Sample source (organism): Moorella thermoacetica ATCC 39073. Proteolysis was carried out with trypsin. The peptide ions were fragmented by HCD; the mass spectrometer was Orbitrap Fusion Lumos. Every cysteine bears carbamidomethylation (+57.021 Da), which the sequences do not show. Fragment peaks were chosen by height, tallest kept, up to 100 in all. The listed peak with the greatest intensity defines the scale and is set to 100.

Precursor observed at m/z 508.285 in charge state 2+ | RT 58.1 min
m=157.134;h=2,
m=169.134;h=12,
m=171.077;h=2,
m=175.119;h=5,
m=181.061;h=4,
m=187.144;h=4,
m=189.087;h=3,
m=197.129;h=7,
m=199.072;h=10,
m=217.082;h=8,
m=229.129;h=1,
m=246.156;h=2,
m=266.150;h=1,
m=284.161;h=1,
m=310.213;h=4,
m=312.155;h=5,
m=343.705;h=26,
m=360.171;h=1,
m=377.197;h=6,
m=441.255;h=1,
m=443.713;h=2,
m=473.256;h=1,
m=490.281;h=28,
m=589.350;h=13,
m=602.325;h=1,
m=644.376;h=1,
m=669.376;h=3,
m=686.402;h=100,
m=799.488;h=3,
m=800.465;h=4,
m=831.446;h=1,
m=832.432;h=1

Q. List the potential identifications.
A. ESIPVLMAR - high, 99%

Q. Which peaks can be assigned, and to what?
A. 175.119 -> y1 | 246.156 -> y2 | 377.197 -> y3 | 490.281 -> y4 | 589.350 -> y5 | 686.402 -> y6 | 343.705 -> y6^2 | 799.488 -> y7 | 217.082 -> b2 | 229.129 -> y2-NH3 | 360.171 -> y3-NH3 | 473.256 -> y4-NH3 | 669.376 -> y6-NH3 | 199.072 -> b2-H2O | 312.155 -> b3-H2O | 189.087 -> a2 | 169.134 -> internal PV-CO | 197.129 -> internal PV | 310.213 -> internal IPV | 441.255 -> internal PVLM

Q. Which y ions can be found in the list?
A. y1, y2, y3, y4, y5, y6 and y7.

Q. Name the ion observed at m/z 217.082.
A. For m/z 217.082, the assignment is b2: the first 2 residues (ES), charge 1+.

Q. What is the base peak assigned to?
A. The ion y6 gives the peak at m/z 686.402; it corresponds to the last 6 residues (PVLMAR), charge 1+.

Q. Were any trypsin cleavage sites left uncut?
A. There are none.